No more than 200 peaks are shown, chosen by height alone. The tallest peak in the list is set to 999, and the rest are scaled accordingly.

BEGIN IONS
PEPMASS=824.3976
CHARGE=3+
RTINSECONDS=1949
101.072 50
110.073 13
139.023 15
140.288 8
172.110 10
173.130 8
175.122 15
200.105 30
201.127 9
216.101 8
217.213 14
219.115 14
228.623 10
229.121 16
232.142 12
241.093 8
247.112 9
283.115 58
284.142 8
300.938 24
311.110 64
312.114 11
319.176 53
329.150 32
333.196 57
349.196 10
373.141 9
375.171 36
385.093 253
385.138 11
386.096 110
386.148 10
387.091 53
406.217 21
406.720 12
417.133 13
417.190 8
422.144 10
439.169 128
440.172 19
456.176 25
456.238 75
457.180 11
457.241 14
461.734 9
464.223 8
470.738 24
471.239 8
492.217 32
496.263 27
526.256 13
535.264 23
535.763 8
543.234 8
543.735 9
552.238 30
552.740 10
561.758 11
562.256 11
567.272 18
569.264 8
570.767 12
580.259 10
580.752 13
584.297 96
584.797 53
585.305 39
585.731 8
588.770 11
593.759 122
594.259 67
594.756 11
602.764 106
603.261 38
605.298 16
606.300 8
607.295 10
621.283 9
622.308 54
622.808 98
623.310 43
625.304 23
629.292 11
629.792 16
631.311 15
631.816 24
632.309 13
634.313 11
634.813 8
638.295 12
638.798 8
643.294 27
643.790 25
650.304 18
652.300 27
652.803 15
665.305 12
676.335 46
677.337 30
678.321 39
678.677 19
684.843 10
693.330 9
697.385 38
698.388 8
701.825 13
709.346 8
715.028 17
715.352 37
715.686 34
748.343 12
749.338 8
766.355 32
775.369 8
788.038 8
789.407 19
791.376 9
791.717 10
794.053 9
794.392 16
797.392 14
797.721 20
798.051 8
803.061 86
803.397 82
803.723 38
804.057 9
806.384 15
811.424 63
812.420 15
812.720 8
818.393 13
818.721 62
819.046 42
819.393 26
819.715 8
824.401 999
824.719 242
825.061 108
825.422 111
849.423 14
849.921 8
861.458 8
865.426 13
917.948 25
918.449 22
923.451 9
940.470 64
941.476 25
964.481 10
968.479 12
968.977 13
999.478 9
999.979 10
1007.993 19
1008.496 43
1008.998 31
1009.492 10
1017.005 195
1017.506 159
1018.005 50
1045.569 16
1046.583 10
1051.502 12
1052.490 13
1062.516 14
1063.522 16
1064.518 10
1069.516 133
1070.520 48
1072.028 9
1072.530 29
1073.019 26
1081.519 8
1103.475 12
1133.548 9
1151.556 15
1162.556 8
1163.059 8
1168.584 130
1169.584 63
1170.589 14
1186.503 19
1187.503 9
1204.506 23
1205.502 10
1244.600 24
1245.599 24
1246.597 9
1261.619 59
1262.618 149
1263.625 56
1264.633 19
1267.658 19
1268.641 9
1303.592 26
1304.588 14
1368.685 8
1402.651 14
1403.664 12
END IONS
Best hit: M(ox)YQPTHNTNTVVEENIQHSGR [firm, 99%]
Modifications: oxidation on M1
Theoretical neutral mass: 2470.1295 Da
Mass error: +16.8 ppm
Backbone bonds with an ion: 18 of 20
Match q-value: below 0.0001
Measured neutral mass: 2470.171 Da
Peaks accounted for: 175.122 -> y_1+, 232.142 -> y_2+, 319.176 -> y_3+, 456.238 -> y_4+, 228.623 -> y_4++, 584.297 -> y_5+, 697.385 -> y_6+, 349.196 -> y_6++, 811.424 -> y_7+, 406.217 -> y_7++, 940.470 -> y_8+, 470.738 -> y_8++, 1069.516 -> y_9+, 535.264 -> y_9++, 1168.584 -> y_10+, 1267.658 -> y_11+, 1368.685 -> y_12+, 849.423 -> y_15++, 917.948 -> y_16++, 968.479 -> y_17++, 1017.005 -> y_18++, 1162.556 -> y_20++, 311.110 -> b_2+, 439.169 -> b_3+, 1103.475 -> b_9+, 552.238 -> b_9++, 1204.506 -> b_10+, 602.764 -> b_10++, 1303.592 -> b_11+, 652.300 -> b_11++, 1402.651 -> b_12+, 701.825 -> b_12++, 766.355 -> b_13++, 567.272 -> y_5-NH3+, 284.142 -> y_5-NH3++, 794.392 -> y_7-NH3+, 923.451 -> y_8-NH3+, 461.734 -> y_8-H2O++, 1051.502 -> y_9-H2O+, 1052.490 -> y_9-NH3+, 526.256 -> y_9-H2O++, 1151.556 -> y_10-NH3+, 676.335 -> y_12-NH3++, 1007.993 -> y_18-H2O++, 1008.496 -> y_18-NH3++, 1072.028 -> y_19-H2O++, 1072.530 -> y_19-NH3++, 247.112 -> b_2-CH4SO+, 375.171 -> b_3-CH4SO+, 422.144 -> b_3-NH3+, 543.234 -> b_9-H2O++, 1186.503 -> b_10-H2O+, 593.759 -> b_10-H2O++, 643.294 -> b_11-H2O++, 693.330 -> b_12-NH3++, 999.478 -> b_17-H2O++, 283.115 -> a_2+, 803.061 -> precursor-CH4SO+++, 818.393 -> precursor-H2O+++, 818.721 -> precursor-NH3+++, 173.130 -> TV-CO internal, 201.127 -> TV internal, 216.101 -> NT internal, 229.121 -> VE internal, 373.141 -> EEN internal, 665.305 -> PTHNTN internal, 101.072 -> immonium Q, 110.073 -> immonium H, 312.114 -> b_2+ M+1, 406.720 -> y_7++ M+1, 440.172 -> b_3+ M+1, 457.241 -> y_4+ M+1, 471.239 -> y_8++ M+1, 535.763 -> y_9++ M+1, 543.735 -> b_9-H2O++ M+1, 552.740 -> b_9++ M+1, 585.305 -> y_5+ M+1, 594.259 -> b_10-H2O++ M+1, 594.756 -> b_10-H2O++ M+2, 603.261 -> b_10++ M+1, 643.790 -> b_11-H2O++ M+1, 652.803 -> b_11++ M+1, 698.388 -> y_6+ M+1, 803.397 -> precursor-CH4SO+++ M+1, 849.921 -> y_15++ M+1, 918.449 -> y_16++ M+1, 941.476 -> y_8+ M+1, 968.977 -> y_17++ M+1, 999.979 -> b_17-H2O++ M+1, 1008.998 -> y_18-NH3++ M+1, 1009.492 -> y_18-NH3++ M+2, 1017.506 -> y_18++ M+1, 1018.005 -> y_18++ M+2, 1070.520 -> y_9+ M+1, 1163.059 -> y_20++ M+1, 1169.584 -> y_10+ M+1, 1170.589 -> y_10+ M+2, 1187.503 -> b_10-H2O+ M+1, 1205.502 -> b_10+ M+1, 1304.588 -> b_11+ M+1, 1403.664 -> b_12+ M+1

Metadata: Sample conditions: material: bacterial cells; medium: meat simulation medium; time: exponential growth phase. Digestion enzyme: trypsin. Fragmentation: HCD; instrument: Q Exactive HF-X.